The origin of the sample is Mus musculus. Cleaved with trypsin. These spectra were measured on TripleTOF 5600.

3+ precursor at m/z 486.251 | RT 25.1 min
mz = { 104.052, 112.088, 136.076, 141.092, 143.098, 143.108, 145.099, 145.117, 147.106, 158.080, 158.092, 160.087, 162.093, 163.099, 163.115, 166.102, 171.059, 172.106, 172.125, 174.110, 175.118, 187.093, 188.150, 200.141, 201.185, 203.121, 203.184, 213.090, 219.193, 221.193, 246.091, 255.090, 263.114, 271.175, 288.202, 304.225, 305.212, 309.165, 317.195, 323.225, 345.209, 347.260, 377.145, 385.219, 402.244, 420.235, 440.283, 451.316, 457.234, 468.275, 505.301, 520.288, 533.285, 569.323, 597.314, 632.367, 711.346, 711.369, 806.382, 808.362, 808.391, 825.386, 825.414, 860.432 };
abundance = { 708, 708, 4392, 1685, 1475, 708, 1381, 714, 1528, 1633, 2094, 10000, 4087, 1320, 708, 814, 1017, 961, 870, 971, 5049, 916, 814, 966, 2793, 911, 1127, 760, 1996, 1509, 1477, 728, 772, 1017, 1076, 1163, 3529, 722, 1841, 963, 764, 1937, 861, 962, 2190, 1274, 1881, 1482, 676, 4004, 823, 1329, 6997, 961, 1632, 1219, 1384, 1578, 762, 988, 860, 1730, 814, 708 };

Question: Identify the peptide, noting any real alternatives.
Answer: [+304.2054]-YENNVMNIR
Posterior probability: 99%

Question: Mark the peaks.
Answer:
* 104.052 = imm(M)
* 112.088 = imm(R-NH3)
* 136.076 = imm(Y)
* 158.092 = y1-NH3
* 175.118 = y1
* 271.175 = y2-NH3
* 288.202 = y2
* 305.212 = tag ion
* 385.219 = y3-NH3
* 402.244 = y3
* 440.283 = a1
* 468.275 = b1
* 533.285 = y4
* 569.323 = a2
* 597.314 = b2
* 632.367 = y5
* 711.369 = b3
* 808.391 = b4-NH3
* 825.414 = b4
* 860.432 = y7

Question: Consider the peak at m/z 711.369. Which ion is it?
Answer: m/z 711.369 represents b3, namely the first 3 residues (YEN), charge 1+.

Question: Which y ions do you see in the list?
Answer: y1, y2, y3, y4, y5 and y7.

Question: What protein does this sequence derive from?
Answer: Protein phosphatase 3 catalytic subunit alpha (Ppp3ca, P63328), residues 324 to 332 (not unique: other genes encoding it, 2).